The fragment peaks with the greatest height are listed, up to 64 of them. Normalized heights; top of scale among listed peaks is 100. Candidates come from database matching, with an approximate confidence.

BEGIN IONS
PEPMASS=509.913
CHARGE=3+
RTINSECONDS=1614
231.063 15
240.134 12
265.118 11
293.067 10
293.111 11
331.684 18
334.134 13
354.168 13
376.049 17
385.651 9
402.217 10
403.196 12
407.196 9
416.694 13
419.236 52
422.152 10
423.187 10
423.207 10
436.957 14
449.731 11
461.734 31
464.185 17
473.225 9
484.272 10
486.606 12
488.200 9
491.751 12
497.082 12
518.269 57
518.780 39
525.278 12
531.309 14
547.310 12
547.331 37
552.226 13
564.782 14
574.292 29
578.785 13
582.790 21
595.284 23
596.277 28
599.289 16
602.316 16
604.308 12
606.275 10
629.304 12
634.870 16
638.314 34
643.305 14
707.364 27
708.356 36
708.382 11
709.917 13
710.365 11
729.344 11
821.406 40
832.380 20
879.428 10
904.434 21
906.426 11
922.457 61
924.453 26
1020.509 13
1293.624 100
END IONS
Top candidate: AYEEITNC[Carbamidomethyl]KPFR, probability 99%
Monoisotopic mass: 1526.7188 Da; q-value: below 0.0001; Protein: TonB-dependent outer membrane receptor ChvT (chvT, A0A0H3CCA6); Position in protein: 592-603; Species: Caulobacter vibrioides; Order not shown by the fragments: A1-Y2, P10-R12
Assigned peaks: 419.236: y3; 547.331: y4; 707.364: y5; 821.406: y6; 922.457: y7; 461.734: y7^2+; 518.269: y8^2+; 582.790: y9^2+; 1293.624: y10; 606.275: b5; 402.217: y3-NH3; 904.434: y7-H2O; 574.292: y9-NH3^2+; 638.314: y10-H2O^2+; 265.118: int. YE-CO; 293.111: int. YE; 422.152: int. YEE; 473.225: int. EEIT

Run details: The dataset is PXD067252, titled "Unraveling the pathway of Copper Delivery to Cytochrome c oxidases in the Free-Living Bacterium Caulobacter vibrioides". Sample organism: Caulobacter vibrioides NA1000. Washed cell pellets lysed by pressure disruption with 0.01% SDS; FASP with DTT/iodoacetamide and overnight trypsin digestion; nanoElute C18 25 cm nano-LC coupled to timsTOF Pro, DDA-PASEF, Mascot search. Peptides were produced with trypsin as the protease. Data acquired on timsTOF Pro.